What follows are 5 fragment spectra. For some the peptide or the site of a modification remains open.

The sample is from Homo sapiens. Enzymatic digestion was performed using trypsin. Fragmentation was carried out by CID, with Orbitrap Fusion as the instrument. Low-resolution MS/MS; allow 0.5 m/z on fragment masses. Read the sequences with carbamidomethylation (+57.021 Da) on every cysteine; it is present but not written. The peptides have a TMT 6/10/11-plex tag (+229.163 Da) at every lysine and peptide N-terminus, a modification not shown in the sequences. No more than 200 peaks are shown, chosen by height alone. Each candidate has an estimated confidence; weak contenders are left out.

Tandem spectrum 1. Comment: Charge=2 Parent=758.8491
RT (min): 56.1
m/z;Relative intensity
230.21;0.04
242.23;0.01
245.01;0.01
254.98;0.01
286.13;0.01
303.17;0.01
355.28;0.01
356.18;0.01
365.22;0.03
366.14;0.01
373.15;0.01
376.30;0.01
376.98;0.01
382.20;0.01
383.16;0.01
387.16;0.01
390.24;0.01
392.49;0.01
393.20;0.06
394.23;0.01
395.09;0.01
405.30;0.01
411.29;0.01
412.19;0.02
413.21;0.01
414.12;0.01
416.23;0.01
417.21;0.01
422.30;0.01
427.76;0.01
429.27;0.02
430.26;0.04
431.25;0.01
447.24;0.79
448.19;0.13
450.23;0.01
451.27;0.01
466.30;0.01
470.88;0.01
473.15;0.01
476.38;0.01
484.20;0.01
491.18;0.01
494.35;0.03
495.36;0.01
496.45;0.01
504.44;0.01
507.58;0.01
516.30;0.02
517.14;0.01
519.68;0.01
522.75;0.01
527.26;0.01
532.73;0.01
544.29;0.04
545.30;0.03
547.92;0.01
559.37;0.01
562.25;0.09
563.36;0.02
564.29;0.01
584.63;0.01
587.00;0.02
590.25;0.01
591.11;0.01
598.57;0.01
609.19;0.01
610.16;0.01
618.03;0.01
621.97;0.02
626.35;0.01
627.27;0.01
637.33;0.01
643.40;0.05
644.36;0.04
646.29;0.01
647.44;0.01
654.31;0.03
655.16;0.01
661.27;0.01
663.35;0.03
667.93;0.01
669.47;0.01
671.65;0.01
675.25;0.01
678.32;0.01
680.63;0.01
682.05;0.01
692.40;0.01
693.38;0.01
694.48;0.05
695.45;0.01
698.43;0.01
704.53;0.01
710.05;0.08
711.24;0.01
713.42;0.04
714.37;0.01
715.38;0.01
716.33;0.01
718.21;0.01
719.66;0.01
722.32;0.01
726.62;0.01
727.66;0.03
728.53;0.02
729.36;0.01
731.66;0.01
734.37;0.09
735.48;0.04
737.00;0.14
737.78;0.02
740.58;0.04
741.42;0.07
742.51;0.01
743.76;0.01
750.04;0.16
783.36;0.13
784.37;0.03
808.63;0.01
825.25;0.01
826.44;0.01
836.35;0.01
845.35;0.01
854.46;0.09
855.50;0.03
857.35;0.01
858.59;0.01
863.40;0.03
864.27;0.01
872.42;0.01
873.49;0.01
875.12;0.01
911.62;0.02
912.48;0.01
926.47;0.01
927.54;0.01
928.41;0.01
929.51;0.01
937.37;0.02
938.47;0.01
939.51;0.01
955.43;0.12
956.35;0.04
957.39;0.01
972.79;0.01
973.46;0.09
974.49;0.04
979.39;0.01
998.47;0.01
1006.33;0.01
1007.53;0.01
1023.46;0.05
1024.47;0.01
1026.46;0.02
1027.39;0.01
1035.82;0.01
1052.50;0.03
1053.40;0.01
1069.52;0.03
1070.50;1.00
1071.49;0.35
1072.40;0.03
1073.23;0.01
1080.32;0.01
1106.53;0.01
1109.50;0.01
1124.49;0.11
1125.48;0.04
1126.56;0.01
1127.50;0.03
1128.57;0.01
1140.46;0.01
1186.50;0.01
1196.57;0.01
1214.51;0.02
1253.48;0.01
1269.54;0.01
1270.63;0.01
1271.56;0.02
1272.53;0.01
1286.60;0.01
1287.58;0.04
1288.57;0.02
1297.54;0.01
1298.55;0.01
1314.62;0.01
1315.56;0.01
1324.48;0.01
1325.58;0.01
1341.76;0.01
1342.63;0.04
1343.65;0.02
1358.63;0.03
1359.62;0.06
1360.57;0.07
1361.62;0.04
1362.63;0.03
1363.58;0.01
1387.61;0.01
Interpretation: YTCEATN[Deamidated]GSGAR
Estimated confidence: 99%
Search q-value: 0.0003
From protein: Myosin light chain kinase, smooth muscle (MYLK, Q15746)
Protein's organism: Homo sapiens
Measured neutral mass: 1515.684 Da
Fragment matches:
mz,ion
1070.50,b7
447.24,y5
1071.49,b7+i
750.04,precursor-H2O²⁺
783.36,b4
448.19,y5+i
955.43,b6
1124.49,y11
734.37,y8
562.25,y6
854.46,b5
393.20,b1
1023.46,y10
1125.48,y11+i
430.26,y5-NH3
544.29,y6-H2O
1342.63,b11
956.35,b6+i
735.48,y8+i
784.37,b4+i
863.40,y9
1052.50,b7-H2O
365.22,a1
654.31,b3
494.35,b2
663.35,y7
855.50,b5+i
1127.50,b8
429.27,y5-H2O
1343.65,b11+i
563.36,y6+i
1053.40,b7-H2O+i
1024.47,y10+i
495.36,b2+i
1128.57,b8+i
655.16,b3+i
394.23,b1+i
431.25,y5-NH3+i
864.27,y9+i

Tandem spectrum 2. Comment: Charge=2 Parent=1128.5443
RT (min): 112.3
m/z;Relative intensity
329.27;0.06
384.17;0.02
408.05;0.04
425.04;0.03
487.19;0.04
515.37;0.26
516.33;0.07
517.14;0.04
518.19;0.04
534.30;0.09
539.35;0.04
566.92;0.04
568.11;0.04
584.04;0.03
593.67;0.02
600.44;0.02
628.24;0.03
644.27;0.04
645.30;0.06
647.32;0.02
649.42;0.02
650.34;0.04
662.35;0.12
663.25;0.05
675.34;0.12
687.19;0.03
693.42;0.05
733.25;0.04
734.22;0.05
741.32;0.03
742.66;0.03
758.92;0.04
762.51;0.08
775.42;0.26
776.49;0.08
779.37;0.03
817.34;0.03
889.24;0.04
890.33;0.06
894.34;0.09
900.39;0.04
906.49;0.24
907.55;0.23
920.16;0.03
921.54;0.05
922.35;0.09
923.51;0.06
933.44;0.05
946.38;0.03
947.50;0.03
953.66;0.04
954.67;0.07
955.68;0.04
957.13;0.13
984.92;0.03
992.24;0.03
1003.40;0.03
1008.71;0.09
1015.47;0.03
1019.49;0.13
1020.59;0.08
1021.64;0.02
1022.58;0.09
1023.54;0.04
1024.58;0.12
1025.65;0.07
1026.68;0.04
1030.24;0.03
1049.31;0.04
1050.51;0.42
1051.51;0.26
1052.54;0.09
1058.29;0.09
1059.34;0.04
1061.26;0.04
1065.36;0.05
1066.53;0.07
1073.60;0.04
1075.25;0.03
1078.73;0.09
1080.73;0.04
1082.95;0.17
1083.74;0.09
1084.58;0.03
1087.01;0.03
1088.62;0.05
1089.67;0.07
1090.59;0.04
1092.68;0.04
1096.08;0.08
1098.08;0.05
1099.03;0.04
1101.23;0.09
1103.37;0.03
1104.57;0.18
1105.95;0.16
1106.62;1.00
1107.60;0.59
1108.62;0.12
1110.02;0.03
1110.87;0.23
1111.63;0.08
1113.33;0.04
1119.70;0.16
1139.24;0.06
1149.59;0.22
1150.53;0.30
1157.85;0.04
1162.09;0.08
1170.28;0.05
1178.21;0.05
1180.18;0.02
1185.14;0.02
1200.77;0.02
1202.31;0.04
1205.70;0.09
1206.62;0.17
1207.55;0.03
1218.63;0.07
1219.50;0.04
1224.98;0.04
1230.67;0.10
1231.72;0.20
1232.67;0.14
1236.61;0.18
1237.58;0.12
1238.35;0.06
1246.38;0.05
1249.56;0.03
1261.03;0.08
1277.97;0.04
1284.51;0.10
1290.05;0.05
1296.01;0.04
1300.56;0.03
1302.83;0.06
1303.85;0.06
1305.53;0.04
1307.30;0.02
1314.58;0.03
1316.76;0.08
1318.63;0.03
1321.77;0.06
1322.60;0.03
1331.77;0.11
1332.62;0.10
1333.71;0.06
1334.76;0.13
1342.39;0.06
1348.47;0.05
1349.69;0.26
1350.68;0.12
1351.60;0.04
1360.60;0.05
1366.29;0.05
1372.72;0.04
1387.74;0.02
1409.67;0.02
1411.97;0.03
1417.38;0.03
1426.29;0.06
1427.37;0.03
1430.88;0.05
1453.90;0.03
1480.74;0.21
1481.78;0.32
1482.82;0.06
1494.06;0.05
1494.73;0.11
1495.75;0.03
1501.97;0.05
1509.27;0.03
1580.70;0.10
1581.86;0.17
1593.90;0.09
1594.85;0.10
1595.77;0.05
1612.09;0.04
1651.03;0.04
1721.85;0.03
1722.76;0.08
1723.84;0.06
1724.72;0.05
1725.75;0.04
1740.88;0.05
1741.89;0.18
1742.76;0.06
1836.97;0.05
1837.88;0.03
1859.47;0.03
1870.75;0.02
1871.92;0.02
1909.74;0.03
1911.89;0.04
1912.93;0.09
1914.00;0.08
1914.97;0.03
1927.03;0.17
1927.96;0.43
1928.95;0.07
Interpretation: VGECSCQVSLMLQNSSAR with an M+1 precursor
Estimated confidence: 98%
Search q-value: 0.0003
From protein: Myosin light chain kinase, smooth muscle (MYLK, Q15746)
Protein's organism: Homo sapiens
Measured neutral mass: 2255.074 Da (M+1 peak)
Fragment matches:
mz,ion
1106.62,y10
1107.60,y10+i
1050.51,b7
1349.69,b10
1051.51,b7+i
775.42,y7
515.37,b3
906.49,y8
1149.59,b8
1480.74,b11
1236.61,b9
1927.03,y17
1019.49,y9
1350.68,b10+i
675.34,b4
662.35,y6
1237.58,b9+i
1331.77,b10-H2O
1580.70,y14
1594.85,b12+i
1022.58,a7
534.30,y5
1205.70,y11
1593.90,b12
922.35,b6
776.49,y7+i
1020.59,y9+i
1316.76,y12-NH3
762.51,b5
1218.63,b9-H2O
645.30,y6-NH3
923.51,b6+i
329.27,b1
1088.62,y10-H2O
663.25,y6+i
1740.88,y15
1721.85,b13

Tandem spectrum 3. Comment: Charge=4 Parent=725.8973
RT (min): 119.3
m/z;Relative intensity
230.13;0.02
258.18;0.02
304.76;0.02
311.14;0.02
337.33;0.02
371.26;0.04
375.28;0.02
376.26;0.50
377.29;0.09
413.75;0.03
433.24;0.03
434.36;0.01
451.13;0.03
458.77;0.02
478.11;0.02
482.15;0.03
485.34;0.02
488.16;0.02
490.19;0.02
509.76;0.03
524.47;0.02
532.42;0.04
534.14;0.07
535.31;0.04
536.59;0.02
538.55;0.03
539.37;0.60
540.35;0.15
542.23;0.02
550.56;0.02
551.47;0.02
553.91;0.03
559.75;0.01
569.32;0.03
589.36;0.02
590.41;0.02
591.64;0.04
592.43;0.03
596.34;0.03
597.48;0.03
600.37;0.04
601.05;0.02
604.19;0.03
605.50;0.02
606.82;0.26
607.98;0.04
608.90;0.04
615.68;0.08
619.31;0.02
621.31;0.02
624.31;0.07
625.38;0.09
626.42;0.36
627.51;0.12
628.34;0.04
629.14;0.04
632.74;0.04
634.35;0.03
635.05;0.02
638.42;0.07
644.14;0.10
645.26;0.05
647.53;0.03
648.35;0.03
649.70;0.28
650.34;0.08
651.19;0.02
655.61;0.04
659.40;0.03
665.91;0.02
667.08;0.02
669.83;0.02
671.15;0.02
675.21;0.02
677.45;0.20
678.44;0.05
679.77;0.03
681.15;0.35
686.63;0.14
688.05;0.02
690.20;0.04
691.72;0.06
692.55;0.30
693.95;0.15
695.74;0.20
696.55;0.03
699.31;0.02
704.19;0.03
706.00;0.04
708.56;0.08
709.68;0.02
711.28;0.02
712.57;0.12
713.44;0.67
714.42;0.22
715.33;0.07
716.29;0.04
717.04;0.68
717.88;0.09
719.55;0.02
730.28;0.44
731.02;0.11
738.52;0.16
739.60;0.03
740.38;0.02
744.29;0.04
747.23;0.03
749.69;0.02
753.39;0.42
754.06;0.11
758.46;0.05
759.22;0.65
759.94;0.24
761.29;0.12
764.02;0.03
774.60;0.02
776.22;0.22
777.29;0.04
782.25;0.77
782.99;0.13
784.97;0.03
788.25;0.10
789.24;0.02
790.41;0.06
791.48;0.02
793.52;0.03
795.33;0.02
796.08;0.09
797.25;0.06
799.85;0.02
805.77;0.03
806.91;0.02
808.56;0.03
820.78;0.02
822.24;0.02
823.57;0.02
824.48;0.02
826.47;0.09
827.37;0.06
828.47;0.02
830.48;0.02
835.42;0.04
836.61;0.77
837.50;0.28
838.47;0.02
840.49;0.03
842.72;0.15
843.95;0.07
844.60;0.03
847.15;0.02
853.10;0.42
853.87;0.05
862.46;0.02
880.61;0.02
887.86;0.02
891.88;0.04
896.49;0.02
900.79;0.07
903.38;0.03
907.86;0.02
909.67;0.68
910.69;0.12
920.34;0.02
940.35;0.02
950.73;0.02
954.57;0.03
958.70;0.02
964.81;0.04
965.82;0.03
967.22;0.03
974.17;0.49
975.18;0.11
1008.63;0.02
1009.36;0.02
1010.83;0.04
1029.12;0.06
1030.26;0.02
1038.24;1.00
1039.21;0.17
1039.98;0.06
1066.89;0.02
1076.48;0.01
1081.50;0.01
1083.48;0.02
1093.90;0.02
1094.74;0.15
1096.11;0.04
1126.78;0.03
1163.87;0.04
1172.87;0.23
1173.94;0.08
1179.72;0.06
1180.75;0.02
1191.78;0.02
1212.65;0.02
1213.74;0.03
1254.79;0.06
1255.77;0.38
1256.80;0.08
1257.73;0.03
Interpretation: SKELTTEIDN[Deamidated]NIEQISSYK
Estimated confidence: 70%
Close rivals: SKELTTEIDNN[Deamidated]IEQISSYK, 25%
Too few site-determining ions to place the modification firmly.
From protein: Keratin, type I cytoskeletal 10 (KRT10, P13645)
Protein's organism: Homo sapiens
Measured neutral mass: 2899.560 Da
Fragment matches for the first candidate:
mz,ion
1038.24,b14²⁺
909.67,b12²⁺
713.44,y4
539.37,y2
376.26,y1
974.17,b13²⁺
853.10,b11²⁺
626.42,y3
681.15,b8²⁺
1172.87,b17-H2O²⁺
714.42,y4+i
738.52,b9²⁺
540.35,y2+i
1094.74,b15²⁺
627.51,y3+i
826.47,y5
377.29,y1+i
796.08,b10²⁺
954.57,y6

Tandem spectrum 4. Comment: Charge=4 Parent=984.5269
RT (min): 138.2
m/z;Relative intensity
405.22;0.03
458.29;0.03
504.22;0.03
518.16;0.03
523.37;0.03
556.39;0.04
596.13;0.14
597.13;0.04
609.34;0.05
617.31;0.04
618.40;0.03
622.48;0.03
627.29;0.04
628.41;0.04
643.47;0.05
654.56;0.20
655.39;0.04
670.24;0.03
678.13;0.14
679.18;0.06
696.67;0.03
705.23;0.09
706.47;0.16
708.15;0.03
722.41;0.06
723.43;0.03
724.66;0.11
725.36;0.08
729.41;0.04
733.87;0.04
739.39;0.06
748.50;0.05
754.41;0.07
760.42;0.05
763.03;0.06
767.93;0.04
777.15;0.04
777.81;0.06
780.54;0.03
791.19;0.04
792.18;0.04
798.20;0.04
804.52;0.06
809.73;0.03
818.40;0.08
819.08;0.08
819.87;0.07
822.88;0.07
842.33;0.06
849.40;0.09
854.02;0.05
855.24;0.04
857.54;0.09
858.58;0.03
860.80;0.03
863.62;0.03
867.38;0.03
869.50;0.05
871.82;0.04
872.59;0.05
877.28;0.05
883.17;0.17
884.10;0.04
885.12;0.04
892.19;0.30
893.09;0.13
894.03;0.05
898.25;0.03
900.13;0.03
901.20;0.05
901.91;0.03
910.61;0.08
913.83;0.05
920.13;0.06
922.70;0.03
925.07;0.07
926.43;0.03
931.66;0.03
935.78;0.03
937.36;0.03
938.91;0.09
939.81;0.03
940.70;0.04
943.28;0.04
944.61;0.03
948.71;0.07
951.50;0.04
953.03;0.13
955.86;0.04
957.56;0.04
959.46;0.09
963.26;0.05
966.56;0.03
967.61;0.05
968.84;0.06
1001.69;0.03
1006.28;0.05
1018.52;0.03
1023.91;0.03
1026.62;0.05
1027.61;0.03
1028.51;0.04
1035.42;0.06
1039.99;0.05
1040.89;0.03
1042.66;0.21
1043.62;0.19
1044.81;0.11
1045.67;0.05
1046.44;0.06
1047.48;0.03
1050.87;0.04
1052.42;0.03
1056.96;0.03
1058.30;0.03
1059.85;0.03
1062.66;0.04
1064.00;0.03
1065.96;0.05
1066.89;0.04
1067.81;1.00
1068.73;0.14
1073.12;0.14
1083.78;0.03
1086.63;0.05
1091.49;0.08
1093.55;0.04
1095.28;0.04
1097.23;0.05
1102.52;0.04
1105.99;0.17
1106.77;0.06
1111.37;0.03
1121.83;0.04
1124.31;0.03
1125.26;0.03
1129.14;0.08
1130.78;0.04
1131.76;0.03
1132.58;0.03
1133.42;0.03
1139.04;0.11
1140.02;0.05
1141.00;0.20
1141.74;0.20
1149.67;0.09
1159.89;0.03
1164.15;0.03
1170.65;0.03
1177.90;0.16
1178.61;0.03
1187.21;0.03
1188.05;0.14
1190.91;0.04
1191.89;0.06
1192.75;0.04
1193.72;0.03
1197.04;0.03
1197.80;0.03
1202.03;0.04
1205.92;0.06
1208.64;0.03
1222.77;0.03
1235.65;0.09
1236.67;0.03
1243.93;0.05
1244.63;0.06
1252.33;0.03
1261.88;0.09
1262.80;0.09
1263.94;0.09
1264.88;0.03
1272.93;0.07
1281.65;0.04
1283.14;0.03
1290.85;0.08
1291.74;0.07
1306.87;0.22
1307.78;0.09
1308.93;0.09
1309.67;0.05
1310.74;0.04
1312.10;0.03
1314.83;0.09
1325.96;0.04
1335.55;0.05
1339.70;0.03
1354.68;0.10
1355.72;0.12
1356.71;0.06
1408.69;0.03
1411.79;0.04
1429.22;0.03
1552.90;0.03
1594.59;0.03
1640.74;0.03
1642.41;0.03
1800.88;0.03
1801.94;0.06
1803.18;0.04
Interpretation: NVIATETSYVTGSTM[Oxidation]PPTTVILGPSQPQSLIVTER with an M+2 precursor
Estimated confidence: 40%
Close rivals: NVIATETSYVTGSTMPP[Oxidation]TTVILGPSQPQSLIVTER with an M+2 precursor, 35%; NVIATETSYVTGSTMP[Oxidation]PTTVILGPSQPQSLIVTER with an M+2 precursor, 10%
Too few site-determining ions to place the modification firmly.
From protein: Desmoglein-2 (DSG2, Q14126)
Protein's organism: Homo sapiens
Measured neutral mass: 3934.078 Da (M+2 peak)
Fragment matches for the first candidate:
mz,ion
892.19,b15-H2O²⁺
1042.66,y9
1141.00,y21²⁺
654.56,b10²⁺
706.47,y13²⁺
678.13,y12²⁺
1354.68,y12
1261.88,b22²⁺
857.54,b6
1411.79,y13
556.39,b3
617.31,y5
1408.69,b11
504.22,y4
1208.64,b9
1170.65,y10
1800.88,b15
405.22,y3
858.58,b6+i
1552.90,b13

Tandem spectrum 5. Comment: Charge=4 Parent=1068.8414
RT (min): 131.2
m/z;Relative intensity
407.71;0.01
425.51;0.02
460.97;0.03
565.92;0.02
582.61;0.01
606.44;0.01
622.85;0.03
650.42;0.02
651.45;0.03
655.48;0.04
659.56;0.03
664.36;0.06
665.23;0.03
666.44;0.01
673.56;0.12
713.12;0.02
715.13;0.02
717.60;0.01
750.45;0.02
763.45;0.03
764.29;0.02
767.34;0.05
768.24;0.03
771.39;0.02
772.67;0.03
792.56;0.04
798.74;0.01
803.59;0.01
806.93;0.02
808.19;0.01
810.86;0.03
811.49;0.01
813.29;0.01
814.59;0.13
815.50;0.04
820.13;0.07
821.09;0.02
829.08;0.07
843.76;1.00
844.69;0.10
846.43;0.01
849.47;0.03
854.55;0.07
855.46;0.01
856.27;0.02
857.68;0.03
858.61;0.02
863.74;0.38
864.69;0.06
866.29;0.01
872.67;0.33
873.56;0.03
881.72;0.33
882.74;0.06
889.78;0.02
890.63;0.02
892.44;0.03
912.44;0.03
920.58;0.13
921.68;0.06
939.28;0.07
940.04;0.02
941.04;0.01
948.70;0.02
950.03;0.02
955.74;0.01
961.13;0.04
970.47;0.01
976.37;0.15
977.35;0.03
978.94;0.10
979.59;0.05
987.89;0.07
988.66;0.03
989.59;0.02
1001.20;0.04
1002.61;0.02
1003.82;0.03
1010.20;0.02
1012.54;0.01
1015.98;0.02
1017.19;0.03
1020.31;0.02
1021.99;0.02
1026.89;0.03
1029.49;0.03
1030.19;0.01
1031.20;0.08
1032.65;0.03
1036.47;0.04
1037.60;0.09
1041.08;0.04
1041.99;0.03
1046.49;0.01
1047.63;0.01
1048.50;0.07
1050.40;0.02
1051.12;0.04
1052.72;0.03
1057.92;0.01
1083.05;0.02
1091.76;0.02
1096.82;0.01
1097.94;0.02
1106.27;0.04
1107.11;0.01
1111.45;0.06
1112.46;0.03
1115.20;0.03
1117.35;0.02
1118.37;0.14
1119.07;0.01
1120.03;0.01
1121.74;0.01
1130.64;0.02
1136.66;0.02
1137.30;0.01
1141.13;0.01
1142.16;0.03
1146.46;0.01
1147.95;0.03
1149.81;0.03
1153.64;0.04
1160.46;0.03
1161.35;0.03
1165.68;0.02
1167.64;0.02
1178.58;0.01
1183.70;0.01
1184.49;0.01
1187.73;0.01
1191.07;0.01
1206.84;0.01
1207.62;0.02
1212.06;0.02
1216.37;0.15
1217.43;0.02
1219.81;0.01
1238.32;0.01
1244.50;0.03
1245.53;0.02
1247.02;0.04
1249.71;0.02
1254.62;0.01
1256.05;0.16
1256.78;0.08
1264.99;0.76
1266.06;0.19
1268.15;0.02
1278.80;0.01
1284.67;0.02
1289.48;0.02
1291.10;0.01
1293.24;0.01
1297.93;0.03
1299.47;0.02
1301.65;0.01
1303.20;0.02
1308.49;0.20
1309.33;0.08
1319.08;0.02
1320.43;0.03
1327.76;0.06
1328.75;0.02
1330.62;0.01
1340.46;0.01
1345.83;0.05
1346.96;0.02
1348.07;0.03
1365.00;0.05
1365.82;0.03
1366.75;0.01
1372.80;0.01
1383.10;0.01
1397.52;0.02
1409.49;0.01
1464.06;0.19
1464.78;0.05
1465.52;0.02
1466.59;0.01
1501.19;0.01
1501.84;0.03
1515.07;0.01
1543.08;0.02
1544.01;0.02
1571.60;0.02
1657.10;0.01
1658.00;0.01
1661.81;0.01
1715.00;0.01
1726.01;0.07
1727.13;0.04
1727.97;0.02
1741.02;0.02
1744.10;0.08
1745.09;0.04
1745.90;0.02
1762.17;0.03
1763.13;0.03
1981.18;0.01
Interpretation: SPQLHGAPLGGTPTLSPPLCSPN[Deamidated]GYLGSLKPGVQGK with an M+1 precursor
Estimated confidence: 85%
From protein: Neurogenic locus notch homolog protein 1 (NOTCH1, P46531)
Protein's organism: Homo sapiens
Measured neutral mass: 4271.336 Da (M+1 peak)
Fragment matches:
mz,ion
843.76,y20³⁺
1264.99,y20²⁺
863.74,b16-H2O²⁺
881.72,y13²⁺
872.67,b16²⁺ or y21³⁺
1308.49,y21²⁺
1464.06,y24²⁺
1256.05,b23²⁺ or y20-H2O²⁺
1216.37,y19²⁺
976.37,y24³⁺
1118.37,y29³⁺
920.58,b7
814.59,y6
673.56,b12²⁺
1744.10,b16 or y13-H2O
1726.01,b16-H2O
1327.76,b12-H2O
921.68,b7+i
1365.00,y22²⁺
1345.83,b12
792.56,b5
1727.13,b16-H2O+i
815.50,y6+i
655.48,b4
1106.27,b20²⁺
849.47,b6
1149.81,b21²⁺
1763.13,y13+i
1762.17,y13
1346.96,b12+i
1571.60,y27²⁺